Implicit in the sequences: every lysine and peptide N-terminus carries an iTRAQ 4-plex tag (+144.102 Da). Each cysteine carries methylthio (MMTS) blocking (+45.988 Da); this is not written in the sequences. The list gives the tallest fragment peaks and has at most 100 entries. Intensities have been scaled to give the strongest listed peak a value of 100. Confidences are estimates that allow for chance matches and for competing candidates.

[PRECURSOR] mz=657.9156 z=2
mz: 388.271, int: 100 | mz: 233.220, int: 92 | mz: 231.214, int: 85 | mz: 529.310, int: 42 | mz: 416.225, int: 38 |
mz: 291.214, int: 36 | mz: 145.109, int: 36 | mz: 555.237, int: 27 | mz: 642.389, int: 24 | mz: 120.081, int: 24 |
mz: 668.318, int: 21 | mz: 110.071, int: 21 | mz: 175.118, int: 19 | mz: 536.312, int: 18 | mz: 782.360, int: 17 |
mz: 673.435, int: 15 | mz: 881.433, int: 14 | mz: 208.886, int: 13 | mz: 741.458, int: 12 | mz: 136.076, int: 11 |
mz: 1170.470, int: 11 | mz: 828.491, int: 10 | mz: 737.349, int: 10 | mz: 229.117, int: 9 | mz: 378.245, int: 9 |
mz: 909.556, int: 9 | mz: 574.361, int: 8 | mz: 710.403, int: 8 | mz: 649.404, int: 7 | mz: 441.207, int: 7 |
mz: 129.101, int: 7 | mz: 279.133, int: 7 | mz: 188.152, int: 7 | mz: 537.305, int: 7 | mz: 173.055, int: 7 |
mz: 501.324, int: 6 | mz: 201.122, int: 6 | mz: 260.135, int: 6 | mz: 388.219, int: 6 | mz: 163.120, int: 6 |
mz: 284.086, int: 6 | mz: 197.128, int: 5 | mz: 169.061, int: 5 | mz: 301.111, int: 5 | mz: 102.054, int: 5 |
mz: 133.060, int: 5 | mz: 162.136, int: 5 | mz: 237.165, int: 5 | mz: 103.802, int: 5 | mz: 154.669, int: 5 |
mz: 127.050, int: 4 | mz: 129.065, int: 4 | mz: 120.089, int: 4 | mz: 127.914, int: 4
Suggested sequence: N(+0.98)GVLLVSVPK (high)
Modified residues: deamidation on N1; Elemental formula: C55[13C]6H107N13[15N]2O16; Calculated mass: 1313.8162 Da; Mass error: +0.3 ppm; Backbone bonds with an ion: 8 of 9; Measured neutral mass: 1313.817 Da; Residues whose order the peaks leave open: G2-V3
Peaks accounted for: 291.21 y1; 388.27 y2; 574.36 y4; 673.44 y5; 260.14 b1; 416.23 b3; 529.31 b4; 642.39 b5; 741.46 b6; 828.49 b7; 909.56 b8-H2O; 649.40 precursor-NH3++; 145.11 intact tag

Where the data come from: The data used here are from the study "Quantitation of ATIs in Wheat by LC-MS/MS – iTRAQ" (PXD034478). Species listed for the study: Triticum aestivum and Triticum turgidum subsp. durum. Experimental condition: material: wholemeal flour (grain); extract: total extractable protein (50% 1-propanol, Tris-HCl, DTT), tryptic peptides; itraq mix: control cultivar (114, 116) and ATI-silenced line (115, 117). The protease used was trypsin. MS instrument: Q Exactive HF.